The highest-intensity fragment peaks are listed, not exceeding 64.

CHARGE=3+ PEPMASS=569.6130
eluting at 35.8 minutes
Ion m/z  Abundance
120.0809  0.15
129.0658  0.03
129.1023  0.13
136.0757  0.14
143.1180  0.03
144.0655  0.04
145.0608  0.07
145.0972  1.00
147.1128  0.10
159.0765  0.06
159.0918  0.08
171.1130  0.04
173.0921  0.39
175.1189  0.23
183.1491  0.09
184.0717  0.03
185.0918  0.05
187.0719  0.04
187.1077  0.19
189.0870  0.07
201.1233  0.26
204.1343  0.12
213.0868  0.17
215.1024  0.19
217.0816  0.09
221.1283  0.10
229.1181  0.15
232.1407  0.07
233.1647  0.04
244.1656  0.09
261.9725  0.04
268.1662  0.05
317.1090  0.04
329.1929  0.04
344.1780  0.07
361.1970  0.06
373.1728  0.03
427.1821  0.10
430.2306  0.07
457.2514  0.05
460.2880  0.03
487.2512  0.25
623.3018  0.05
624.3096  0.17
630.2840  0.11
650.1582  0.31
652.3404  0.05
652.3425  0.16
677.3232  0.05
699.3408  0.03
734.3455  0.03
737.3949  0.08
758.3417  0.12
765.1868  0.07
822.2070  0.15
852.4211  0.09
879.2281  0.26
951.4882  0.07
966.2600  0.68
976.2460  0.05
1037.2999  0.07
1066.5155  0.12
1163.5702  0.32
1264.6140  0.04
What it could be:
  VDIDTPDVDIHGPEGK (confidence 99%)
Formula: C73H115N19O28 | Theoretical neutral mass: 1705.8159 Da | Precursor error: +0.7 ppm | Matched intensity: 26% | Backbone bonds with an ion: 12 of 15 | Protein: AHNAK nucleoprotein (AHNAK, A0A8C0MJ24) | Protein's organism: Canis lupus | Precursor neutral mass: 1705.817 Da
Assignments:
- 129.1023: y1-H2O
- 147.1128: y1
- 187.1077: a2
- 204.1343: y2
- 215.1024: b2
- 427.1821: int. PDVD
- 430.2306: y4
- 487.2512: y5
- 623.3018: b6-H2O
- 624.3096: y6
- 677.3232: int. PDVDIH
- 737.3949: y7
- 852.4211: y8
- 951.4882: y9
- 1066.5155: y10
- 1163.5702: y11
- 1264.6140: y12

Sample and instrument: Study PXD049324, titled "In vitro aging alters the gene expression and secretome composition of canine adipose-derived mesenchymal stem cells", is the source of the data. Sample origin: Canis lupus familiaris. Conditions of this sample: strain: adipose-derived mesenchymal stem cells; material: secretome (conditioned culture medium); health: healthy donor; medium: serum-free DMEM low glucose, 48 h; extract: TCA/deoxycholate protein precipitation, trypsin digest. The enzyme used for digestion was trypsin. The measurements were made on Q Exactive Plus.